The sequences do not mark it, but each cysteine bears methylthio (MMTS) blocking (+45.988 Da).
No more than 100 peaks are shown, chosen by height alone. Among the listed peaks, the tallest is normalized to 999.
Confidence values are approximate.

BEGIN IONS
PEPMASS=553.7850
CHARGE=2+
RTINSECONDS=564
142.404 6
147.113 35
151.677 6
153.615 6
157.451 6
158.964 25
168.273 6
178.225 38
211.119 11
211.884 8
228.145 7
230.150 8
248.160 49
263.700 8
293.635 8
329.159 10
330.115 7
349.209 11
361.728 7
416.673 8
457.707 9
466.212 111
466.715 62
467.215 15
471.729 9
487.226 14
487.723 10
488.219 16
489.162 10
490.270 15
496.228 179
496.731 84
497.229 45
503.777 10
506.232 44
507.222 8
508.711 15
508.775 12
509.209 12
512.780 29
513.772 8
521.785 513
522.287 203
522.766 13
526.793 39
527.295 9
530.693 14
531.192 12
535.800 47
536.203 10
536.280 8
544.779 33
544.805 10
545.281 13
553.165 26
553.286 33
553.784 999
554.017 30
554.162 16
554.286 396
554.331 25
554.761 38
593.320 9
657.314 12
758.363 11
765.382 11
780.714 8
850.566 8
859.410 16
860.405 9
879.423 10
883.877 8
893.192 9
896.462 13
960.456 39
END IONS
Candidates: {"ARNPAM(ox)TTTK": "very high"}
Modified residues: oxidation on M6
Chemical formula: C44H79N15O16S
Error: +0.4 ppm
Matched intensity: 66%
Cleavages seen: 6 of 9
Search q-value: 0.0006
Protein match: Origin recognition complex subunit 1 (Orc1, Q9Z1N2)
Taxon: Mus musculus
Measured neutral mass: 1105.555 Da
Annotated peaks: 147.113 y1; 248.160 y2; 349.209 y3; 765.382 y7; 879.423 y8; 228.145 b2; 657.314 b6; 329.159 b6 2+; 758.363 b7; 859.410 b8; 960.456 b9; 230.150 y2-H2O; 211.119 b2-NH3; 896.462 b9-CH4SO; 471.729 b9-H2O 2+; 521.785 precursor-CH4SO 2+; 544.779 precursor-H2O 2+; 553.784 precursor 2+; 522.287 precursor-CH4SO 2+ isotope; 545.281 precursor-H2O 2+ isotope; 554.286 precursor 2+ isotope

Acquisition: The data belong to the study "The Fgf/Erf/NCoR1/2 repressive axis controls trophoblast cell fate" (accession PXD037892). The origin of the sample is Mus musculus. Protease for the digest: trypsin. Fragmentation technique: HCD.